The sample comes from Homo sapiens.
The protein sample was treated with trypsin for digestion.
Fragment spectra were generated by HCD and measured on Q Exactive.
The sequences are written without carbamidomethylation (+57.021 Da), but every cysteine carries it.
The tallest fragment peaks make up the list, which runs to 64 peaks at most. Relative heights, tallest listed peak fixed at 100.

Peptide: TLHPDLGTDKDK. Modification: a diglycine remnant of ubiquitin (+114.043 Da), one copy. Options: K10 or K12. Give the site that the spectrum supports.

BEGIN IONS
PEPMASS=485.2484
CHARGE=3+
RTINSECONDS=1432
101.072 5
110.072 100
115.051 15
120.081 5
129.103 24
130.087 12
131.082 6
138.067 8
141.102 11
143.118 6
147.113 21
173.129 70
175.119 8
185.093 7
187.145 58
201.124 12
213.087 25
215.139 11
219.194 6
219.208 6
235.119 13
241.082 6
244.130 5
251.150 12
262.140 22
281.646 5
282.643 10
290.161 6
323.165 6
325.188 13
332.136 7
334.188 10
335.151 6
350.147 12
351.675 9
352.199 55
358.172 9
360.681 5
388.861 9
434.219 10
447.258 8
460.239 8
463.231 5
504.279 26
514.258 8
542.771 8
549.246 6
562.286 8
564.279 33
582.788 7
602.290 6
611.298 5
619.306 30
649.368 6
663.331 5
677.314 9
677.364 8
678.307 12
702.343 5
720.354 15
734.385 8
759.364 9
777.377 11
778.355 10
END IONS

TLHPDLGTDK[GG]DK, modified at K10. y1 at 147.113 and y2 at 262.140: consistent with K10, not with K12.

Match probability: 99%
Peak labels: 110.072 -> imm H; 187.145 -> a2; 352.199 -> b3; 564.279 -> b5; 619.306 -> y4; 504.279 -> y3; 213.087 -> PD internal; 129.103 -> y1-H2O; 262.140 -> y2; 147.113 -> y1; 720.354 -> y5; 235.119 -> HP internal; 130.087 -> y1-NH3; 251.150 -> LH internal; 350.147 -> HPD internal; 215.139 -> b2; 777.377 -> y6; 282.643 -> b5++; 334.188 -> b3-H2O; 351.675 -> y5-H2O++; 759.364 -> y6-H2O; 358.172 -> DK[GG] internal; 677.364 -> b6; 734.385 -> b7; 542.771 -> y9-H2O++; 185.093 -> PD-CO internal; 649.368 -> a6; 244.130 -> y2-H2O; 360.681 -> y5++; 463.231 -> LHPD internal; 611.298 -> y10-H2O++; 702.343 -> y5-H2O